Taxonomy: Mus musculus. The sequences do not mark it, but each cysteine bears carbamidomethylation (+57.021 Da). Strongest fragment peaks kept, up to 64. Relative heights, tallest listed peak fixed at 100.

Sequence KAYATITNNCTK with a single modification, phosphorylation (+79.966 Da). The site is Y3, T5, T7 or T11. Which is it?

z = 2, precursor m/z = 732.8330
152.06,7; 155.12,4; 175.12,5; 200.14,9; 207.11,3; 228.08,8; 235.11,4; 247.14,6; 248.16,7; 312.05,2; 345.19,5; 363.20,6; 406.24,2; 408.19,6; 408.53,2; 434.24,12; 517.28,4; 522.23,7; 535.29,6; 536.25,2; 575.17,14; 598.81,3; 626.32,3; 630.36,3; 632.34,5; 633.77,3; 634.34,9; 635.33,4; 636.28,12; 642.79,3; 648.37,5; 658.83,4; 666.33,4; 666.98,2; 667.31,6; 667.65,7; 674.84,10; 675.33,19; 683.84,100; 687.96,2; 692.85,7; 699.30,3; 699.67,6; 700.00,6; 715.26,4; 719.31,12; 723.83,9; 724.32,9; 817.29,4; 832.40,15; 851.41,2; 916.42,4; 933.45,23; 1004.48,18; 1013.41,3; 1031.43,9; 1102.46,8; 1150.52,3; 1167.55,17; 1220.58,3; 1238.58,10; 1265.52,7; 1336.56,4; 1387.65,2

A modification at T7 accounts for b5 at 535.29, b6 at 648.37 and y6 at 817.29, whereas one at T5 does not. Looking at b4 at 434.24, y8 at 1031.43 and y9 at 1102.46, the match is with T7, not with Y3. For y2 at 248.16, y4 at 522.23 and y5 at 636.28, T7 gives a match and placement on T11 gives none. KAYATIT(+79.97)NNCTK, with T7 as the site.

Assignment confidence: 99%
Identified fragments: [(683.84, "p-H3PO4²⁺"), (933.45, "y8-H3PO4"), (1004.48, "y9-H3PO4"), (1167.55, "y10-H3PO4"), (832.40, "y7-H3PO4"), (719.31, "y6-H3PO4"), (636.28, "y5"), (434.24, "b4"), (1238.58, "y11-H3PO4"), (724.32, "p-NH3²⁺"), (1031.43, "y8"), (723.83, "p-H2O²⁺"), (200.14, "b2"), (1102.46, "y9"), (1265.52, "y10"), (522.23, "y4"), (248.16, "y2"), (363.20, "b3"), (408.19, "y3"), (535.29, "b5"), (345.19, "b3-H2O"), (648.37, "b6"), (235.11, "AY internal"), (817.29, "y6"), (1336.56, "y11"), (517.28, "b5-H2O"), (1220.58, "b11-H3PO4"), (207.11, "AY-CO internal"), (1013.41, "y8-H2O"), (630.36, "b6-H2O"), (406.24, "a4")]